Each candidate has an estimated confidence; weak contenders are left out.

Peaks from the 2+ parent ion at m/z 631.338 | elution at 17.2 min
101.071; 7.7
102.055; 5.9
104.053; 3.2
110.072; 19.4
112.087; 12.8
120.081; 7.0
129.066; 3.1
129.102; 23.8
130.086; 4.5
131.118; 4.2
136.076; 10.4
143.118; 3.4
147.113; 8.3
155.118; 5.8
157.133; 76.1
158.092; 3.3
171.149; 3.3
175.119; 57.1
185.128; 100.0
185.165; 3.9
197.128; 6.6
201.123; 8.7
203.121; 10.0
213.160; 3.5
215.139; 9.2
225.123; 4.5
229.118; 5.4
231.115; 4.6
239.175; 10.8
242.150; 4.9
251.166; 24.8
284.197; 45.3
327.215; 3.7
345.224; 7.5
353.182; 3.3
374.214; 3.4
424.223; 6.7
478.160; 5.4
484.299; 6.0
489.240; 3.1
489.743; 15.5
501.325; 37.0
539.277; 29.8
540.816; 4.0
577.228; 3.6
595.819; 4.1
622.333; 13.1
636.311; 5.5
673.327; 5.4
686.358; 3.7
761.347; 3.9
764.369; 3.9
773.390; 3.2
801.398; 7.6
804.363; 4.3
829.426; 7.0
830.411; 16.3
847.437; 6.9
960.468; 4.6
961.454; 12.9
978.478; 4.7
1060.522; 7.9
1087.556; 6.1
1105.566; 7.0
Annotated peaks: y1 175.119 | y4 501.325 | y8 847.437 | y8²⁺ 424.223 | y9 978.478 | y9²⁺ 489.743 | y10²⁺ 539.277 | y11²⁺ 595.819 | b2 185.128 | b3 284.197 | b8 761.347 | b11 1087.556 | y1-NH3 158.092 | y4-NH3 484.299 | y6-NH3 686.358 | y7-NH3 773.390 | y8-H2O 829.426 | y8-NH3 830.411 | y9-H2O 960.468 | y9-NH3 961.454 | y10-NH3 1060.522 | a2 157.133 | prec-H2O²⁺ 622.333 | internal IV-CO 185.165 | internal VM-CO 203.121 | internal IV 213.160 | internal VM 231.115 | internal GLR 327.215 | Imm-M 104.053 | Imm-R-NH3 112.087
What it could be: {"AIVMGSSDGLRR": 0.99}
Monoisotopic mass: 1260.6609 Da
Share of listed intensity explained: 68%
Cleavages seen: 6 of 11
Order not shown by the fragments: G5-D8, G9-R11

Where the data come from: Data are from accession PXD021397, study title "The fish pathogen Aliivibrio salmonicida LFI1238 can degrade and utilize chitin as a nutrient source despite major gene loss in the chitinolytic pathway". Organism of origin: Aliivibrio salmonicida LFI1238. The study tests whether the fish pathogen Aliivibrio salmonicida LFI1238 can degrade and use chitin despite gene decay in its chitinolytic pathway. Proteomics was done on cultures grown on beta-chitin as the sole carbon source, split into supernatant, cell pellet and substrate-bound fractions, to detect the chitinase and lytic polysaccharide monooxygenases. Conditions of this sample: strain: LFI1238; medium: minimal medium with 1% beta-chitin as sole carbon source; time: mid-exponential phase. Proteins were proteolysed with trypsin. These are HCD spectra acquired on Q Exactive.